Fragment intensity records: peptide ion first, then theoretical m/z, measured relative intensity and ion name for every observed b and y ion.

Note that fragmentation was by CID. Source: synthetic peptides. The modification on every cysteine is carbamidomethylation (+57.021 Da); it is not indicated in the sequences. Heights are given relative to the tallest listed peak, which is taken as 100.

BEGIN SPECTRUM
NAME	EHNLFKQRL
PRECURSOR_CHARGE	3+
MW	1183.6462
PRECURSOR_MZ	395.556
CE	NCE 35
Peak,mz,I,ion
1,132.102,1,y1
2,134.058,1,b2++
3,191.079,1,b3++
4,208.634,2,y3++
5,267.109,1,b2
6,272.682,6,y4++
7,288.203,2,y2
8,321.156,1,b5++
9,346.216,32,y5++
10,381.152,1,b3
11,385.203,5,b6++
12,402.758,22,y6++
13,416.262,23,y3
14,449.233,1,b7++
15,459.780,100,y7++
16,494.236,1,b4
17,527.283,23,b8++
18,528.309,4,y8++
19,544.357,8,y4
20,641.304,1,b5
21,691.425,2,y5
22,897.458,1,b7
23,918.552,1,y7
END SPECTRUM

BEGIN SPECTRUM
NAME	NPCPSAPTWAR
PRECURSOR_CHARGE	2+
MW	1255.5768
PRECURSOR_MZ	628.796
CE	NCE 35
Peak,mz,I,ion
1,212.103,2,b2
2,246.156,5,y2
3,315.672,2,y5++
4,351.190,1,y6++
5,372.134,21,b3
6,432.235,2,y3
7,443.233,6,y8++
8,469.186,2,b4
9,523.248,85,y9++
10,533.283,3,y4
11,556.218,6,b5
12,571.774,47,y10++
13,630.336,1,y5
14,701.373,6,y6
15,724.308,1,b7
16,788.405,7,y7
17,825.356,1,b8
18,885.458,100,y8
19,1011.435,1,b9
20,1045.488,9,y9
21,1082.472,1,b10
22,1142.541,1,y10
END SPECTRUM

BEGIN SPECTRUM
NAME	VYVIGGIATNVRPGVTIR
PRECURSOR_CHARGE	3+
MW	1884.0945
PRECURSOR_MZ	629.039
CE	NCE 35
Peak,mz,I,ion
1,195.129,1,y3++
2,263.139,21,b2
3,273.174,1,y5++
4,288.203,1,y2
5,321.700,1,y6++
6,362.207,21,b3
7,389.251,1,y3
8,399.751,1,y7++
9,449.285,2,y8++
10,475.292,12,b4
11,488.319,1,y4
12,506.307,5,y9++
13,532.313,8,b5
14,545.341,1,y5
15,556.830,12,y10++
16,589.334,2,b6
17,592.349,17,y11++
18,622.362,1,b12++
19,642.393,3,y6
20,648.891,6,y12++
21,677.402,20,y13++
22,699.399,1,b14++
23,702.419,4,b7
24,705.912,100,y14++
25,748.933,1,b15++
26,762.454,84,y15++
27,773.456,4,b8
28,798.494,1,y7
29,799.457,1,b16++
30,811.989,95,y16++
31,855.999,1,b17++
32,874.503,1,b9
33,893.520,5,y17++
34,897.563,1,y8
35,988.546,1,b10
36,1011.606,1,y9
37,1087.615,1,b11
38,1112.653,1,y10
39,1183.691,1,y11
40,1243.716,1,b12
41,1296.775,1,y12
42,1340.769,1,b13
END SPECTRUM

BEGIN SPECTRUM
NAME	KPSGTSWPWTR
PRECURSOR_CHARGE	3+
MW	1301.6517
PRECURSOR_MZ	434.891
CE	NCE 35
Peak,mz,I,ion
1,157.097,32,b3++
2,175.119,4,y1
3,226.155,13,b2
4,236.132,1,b5++
5,276.167,20,y2
6,279.648,1,b6++
7,280.153,2,y4++
8,313.187,13,b3
9,370.208,2,b4
10,372.687,1,b7++
11,462.246,1,y3
12,471.256,2,b5
13,495.743,100,y8++
14,514.253,29,b9++
15,539.259,10,y9++
16,564.777,3,b10++
17,587.786,15,y10++
18,832.410,1,y6
19,933.458,1,y7
20,990.479,1,y8
END SPECTRUM

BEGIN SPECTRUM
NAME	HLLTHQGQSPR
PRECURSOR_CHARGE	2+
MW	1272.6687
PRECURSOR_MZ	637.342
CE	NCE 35
Peak,mz,I,ion
1,251.150,38,b2
2,272.172,3,y2
3,359.204,6,y3
4,364.234,7,b3
5,365.703,1,b6++
6,405.204,3,y7++
7,455.728,7,y8++
8,465.282,6,b4
9,487.262,2,y4
10,501.759,1,b9++
11,512.270,8,y9++
12,544.284,20,y5
13,550.286,1,b10++
14,568.812,30,y10++
15,602.341,12,b5
16,672.342,19,y6
17,730.399,11,b6
18,787.421,2,b7
19,809.401,34,y7
20,910.449,53,y8
21,915.480,11,b8
22,1002.512,3,b9
23,1023.533,100,y9
24,1099.564,1,b10
25,1136.617,6,y10
END SPECTRUM

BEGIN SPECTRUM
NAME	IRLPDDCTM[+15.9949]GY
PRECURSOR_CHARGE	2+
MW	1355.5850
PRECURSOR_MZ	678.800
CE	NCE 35
Peak,mz,I,ion
1,239.103,16,y2
2,270.192,40,b2
3,298.182,3,b5++
4,383.277,40,b3
5,386.138,23,y3
6,435.711,1,b7++
7,480.329,6,b4
8,486.234,7,b8++
9,487.186,21,y4
10,559.752,100,b9++
11,588.263,95,b10++
12,595.356,35,b5
13,622.258,3,y10++
14,647.216,84,y5
15,710.383,52,b6
16,762.243,17,y6
17,870.414,33,b7
18,877.270,3,y7
19,971.461,43,b8
20,974.323,49,y8
21,1087.407,60,y9
22,1118.497,46,b9
23,1175.518,11,b10
24,1243.508,1,y10
END SPECTRUM